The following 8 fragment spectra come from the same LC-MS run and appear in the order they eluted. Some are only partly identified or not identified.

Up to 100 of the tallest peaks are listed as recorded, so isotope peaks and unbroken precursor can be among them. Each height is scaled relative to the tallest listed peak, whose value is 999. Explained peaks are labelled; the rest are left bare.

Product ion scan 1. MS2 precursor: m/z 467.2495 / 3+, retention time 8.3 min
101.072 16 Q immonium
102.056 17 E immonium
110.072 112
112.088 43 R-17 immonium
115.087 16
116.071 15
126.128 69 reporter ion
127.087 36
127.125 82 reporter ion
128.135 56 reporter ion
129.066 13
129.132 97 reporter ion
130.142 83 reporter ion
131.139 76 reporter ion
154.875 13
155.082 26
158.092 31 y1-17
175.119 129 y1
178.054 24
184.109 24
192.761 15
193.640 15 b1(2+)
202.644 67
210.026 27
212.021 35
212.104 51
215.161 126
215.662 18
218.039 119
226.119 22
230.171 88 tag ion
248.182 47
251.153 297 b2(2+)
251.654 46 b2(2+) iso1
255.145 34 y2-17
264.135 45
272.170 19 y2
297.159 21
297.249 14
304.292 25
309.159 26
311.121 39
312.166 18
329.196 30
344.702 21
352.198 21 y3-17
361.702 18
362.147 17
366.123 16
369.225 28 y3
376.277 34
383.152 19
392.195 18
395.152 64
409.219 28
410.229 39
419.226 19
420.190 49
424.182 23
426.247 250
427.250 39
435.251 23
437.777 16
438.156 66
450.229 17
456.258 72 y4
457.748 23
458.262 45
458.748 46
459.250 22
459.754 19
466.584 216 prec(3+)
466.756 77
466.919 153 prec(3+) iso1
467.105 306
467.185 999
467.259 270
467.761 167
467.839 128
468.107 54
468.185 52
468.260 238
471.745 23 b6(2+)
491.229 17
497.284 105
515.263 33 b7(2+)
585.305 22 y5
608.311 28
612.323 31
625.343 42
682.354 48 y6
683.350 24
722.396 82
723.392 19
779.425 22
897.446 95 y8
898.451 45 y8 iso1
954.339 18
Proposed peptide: (tmt)-RDQSPESPPR selected as M+2
Est. probability: 0.90

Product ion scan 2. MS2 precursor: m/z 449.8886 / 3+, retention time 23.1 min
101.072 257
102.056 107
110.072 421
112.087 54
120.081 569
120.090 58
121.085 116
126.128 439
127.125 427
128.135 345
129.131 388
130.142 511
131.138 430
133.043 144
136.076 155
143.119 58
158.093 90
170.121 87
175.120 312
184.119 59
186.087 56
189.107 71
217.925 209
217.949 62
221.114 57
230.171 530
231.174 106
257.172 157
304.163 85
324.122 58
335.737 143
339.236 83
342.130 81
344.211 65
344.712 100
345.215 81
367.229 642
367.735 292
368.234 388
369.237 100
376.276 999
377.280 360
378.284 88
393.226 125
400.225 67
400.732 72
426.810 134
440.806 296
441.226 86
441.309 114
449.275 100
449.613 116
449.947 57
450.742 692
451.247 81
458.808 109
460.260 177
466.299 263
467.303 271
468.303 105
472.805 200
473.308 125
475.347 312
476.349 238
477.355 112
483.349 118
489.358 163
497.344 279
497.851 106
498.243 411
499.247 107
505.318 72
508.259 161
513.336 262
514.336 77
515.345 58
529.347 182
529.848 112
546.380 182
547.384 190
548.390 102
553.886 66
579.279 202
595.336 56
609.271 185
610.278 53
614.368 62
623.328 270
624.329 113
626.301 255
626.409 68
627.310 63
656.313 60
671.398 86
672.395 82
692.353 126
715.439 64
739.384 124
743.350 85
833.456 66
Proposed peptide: no reliable match

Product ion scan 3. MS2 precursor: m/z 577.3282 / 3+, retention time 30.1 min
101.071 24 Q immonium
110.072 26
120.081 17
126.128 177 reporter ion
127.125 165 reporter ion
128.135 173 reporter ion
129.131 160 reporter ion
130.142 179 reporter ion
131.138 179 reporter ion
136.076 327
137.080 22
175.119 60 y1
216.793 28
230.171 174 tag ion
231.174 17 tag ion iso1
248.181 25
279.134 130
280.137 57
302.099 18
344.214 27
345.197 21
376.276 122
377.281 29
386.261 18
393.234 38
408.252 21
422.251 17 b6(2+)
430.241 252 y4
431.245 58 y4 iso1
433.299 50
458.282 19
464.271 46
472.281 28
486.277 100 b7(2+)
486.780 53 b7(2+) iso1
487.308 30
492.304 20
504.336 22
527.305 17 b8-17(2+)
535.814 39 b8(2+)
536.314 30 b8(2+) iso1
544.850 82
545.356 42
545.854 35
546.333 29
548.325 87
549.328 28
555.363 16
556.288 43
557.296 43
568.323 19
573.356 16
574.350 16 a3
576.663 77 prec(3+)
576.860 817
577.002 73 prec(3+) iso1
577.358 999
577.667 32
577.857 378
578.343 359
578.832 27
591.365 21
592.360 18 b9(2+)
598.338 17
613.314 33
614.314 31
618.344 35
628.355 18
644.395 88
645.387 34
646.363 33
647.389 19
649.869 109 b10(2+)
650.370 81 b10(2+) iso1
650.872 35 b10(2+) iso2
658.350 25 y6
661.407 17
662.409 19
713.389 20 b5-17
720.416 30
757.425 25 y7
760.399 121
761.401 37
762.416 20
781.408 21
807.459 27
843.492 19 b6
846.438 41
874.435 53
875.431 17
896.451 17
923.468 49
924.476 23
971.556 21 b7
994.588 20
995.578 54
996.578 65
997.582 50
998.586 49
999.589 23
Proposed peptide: (tmt)-RSEGALQVLDPASR selected as M+2
Est. probability: 0.99

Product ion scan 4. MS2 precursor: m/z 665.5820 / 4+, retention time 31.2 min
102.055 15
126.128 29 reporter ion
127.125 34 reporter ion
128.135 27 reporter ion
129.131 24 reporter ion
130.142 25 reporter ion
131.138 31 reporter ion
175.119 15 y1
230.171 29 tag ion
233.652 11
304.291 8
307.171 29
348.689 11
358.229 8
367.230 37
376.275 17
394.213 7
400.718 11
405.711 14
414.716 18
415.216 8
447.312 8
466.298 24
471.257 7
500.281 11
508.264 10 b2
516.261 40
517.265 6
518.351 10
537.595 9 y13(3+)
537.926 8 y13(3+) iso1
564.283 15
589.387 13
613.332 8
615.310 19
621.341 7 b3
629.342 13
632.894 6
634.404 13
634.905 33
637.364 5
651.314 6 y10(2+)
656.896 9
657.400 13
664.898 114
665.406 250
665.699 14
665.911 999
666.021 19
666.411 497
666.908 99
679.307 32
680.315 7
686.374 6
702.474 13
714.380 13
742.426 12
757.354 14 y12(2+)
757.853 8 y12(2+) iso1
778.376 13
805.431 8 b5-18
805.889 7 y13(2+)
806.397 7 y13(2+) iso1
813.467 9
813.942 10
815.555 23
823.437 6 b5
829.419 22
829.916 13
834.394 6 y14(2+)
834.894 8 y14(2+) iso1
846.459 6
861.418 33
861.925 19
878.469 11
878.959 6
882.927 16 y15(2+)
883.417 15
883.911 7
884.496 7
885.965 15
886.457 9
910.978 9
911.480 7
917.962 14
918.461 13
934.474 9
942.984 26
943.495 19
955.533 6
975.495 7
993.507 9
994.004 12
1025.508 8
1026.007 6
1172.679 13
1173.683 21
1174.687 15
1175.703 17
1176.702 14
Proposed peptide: (tmt)-YDITTAPGPPDQC(cam)RPPQVTC(cam)R selected as M+1
Est. probability: 0.90

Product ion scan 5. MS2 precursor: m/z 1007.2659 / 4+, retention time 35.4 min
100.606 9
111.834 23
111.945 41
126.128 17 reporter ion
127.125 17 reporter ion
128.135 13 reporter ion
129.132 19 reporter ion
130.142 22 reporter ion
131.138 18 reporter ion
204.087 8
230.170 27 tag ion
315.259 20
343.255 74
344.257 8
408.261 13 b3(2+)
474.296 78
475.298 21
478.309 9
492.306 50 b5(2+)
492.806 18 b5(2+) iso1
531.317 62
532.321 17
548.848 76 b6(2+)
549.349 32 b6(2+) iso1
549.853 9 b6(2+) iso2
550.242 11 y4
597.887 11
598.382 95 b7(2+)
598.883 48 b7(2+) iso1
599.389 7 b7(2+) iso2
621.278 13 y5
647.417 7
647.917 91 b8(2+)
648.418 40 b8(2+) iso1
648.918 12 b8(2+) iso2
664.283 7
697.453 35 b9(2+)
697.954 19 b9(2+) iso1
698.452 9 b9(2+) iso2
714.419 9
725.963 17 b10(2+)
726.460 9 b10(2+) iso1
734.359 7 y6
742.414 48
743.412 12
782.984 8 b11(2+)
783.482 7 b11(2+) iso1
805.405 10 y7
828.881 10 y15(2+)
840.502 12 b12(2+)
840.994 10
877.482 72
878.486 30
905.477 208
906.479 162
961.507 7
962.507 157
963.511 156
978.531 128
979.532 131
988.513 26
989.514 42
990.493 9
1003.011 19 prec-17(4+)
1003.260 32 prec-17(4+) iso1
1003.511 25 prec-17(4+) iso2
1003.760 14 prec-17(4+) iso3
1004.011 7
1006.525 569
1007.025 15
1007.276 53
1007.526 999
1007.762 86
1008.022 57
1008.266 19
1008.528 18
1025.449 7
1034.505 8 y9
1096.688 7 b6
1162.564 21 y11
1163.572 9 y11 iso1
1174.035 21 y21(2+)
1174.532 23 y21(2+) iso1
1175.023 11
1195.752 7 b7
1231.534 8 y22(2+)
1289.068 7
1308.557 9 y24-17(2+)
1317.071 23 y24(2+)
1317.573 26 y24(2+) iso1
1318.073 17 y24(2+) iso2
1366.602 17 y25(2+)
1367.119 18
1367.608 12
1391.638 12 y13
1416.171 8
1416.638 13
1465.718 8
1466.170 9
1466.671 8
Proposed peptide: (tmt)-K(tmt)NNPAIVVVGNN(deam)GQINYDHQNDGATQALASC(cam)QR
Est. probability: 0.98

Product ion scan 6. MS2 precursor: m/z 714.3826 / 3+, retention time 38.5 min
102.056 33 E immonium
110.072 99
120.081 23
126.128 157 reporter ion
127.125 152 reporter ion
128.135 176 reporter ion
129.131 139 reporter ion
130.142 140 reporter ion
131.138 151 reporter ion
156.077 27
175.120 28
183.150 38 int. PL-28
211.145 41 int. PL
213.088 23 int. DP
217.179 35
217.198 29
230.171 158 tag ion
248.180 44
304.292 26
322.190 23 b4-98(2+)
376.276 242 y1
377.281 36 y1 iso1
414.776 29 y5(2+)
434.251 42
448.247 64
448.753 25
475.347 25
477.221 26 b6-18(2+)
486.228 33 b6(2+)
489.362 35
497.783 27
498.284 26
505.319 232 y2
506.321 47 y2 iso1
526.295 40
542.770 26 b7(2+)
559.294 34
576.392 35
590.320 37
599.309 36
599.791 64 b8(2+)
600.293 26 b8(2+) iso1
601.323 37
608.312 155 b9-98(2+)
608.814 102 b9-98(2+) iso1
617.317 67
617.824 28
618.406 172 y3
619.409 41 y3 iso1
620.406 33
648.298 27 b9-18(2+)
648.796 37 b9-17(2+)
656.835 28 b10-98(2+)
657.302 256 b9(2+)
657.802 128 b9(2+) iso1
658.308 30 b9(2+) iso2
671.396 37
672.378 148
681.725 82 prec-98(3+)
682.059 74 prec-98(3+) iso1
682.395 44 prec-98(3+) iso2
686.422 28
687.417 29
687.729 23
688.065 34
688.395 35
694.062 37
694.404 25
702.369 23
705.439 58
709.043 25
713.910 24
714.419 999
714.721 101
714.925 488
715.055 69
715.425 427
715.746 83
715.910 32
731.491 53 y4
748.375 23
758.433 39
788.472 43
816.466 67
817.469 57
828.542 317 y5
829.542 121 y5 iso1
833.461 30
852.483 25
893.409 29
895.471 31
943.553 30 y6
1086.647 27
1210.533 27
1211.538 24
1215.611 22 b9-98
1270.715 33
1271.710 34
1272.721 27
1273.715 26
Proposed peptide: (tmt)-S(ph)RSTTELNDPLIEK(tmt)
Est. probability: 0.45
Close rivals: (tmt)-SRS(ph)TTELNDPLIEK(tmt) (0.40); (tmt)-SRST(ph)TELNDPLIEK(tmt) (0.10)
Positional isomers that this scan does not fully resolve.

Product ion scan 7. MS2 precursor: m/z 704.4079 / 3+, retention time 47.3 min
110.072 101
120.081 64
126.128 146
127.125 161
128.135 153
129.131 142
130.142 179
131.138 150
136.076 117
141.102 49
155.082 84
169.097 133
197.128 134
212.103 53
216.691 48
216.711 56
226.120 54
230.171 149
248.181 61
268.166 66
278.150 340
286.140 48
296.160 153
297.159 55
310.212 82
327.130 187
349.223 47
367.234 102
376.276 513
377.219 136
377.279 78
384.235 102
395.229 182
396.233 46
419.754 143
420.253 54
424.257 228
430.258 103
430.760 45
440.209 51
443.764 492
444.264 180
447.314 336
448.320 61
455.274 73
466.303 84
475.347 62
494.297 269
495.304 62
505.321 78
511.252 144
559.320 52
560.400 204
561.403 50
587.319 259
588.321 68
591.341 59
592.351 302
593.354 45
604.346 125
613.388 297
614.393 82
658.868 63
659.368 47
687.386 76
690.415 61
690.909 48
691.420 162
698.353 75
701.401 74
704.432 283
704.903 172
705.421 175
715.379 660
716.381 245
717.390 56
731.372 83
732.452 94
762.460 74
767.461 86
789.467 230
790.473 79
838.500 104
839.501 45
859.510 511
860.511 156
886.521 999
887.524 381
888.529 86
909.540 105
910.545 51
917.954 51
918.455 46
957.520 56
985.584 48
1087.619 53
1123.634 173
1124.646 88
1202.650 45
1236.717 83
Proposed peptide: unidentified

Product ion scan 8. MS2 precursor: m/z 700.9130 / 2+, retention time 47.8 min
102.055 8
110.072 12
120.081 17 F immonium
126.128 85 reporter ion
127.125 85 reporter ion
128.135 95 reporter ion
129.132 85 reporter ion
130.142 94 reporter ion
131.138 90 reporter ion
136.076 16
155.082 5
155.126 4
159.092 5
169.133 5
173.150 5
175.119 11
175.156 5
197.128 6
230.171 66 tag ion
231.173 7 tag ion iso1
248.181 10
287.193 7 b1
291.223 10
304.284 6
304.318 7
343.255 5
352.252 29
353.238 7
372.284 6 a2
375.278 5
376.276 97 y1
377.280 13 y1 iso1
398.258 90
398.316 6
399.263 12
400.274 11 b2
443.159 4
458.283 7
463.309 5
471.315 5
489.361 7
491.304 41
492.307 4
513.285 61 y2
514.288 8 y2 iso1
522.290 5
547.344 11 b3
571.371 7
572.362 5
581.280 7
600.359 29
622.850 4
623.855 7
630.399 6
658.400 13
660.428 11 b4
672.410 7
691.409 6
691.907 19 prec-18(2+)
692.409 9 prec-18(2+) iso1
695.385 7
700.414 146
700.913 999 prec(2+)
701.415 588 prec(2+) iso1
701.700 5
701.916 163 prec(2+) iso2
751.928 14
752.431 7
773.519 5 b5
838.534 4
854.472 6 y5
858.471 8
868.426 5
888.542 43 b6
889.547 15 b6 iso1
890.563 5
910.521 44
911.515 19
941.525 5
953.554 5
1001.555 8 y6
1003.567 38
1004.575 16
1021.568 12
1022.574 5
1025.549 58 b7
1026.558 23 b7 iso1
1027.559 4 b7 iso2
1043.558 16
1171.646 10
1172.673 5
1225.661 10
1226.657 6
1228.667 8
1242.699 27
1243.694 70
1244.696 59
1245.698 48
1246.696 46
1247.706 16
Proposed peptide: (tmt)-GLFIIDDK(tmt) with a sodium ion in place of a proton (+21.982 Da); the site is not settled
Est. probability: 0.60
Close rivals: (tmt)-GLFLIDDK(tmt) plus a sodium ion in place of a proton (+21.982 Da), site not determined (0.30)
Mass alone cannot separate the I and L versions.

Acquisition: Origin (species): Rattus norvegicus. Recorded for this sample: material: adenohypophysis; multiplexed conditions: negative control and GnRH (gonadorelin) treated. Proteins were cut into peptides with trypsin. The fragmentation method was HCD, and the measurements were made on Q Exactive HF.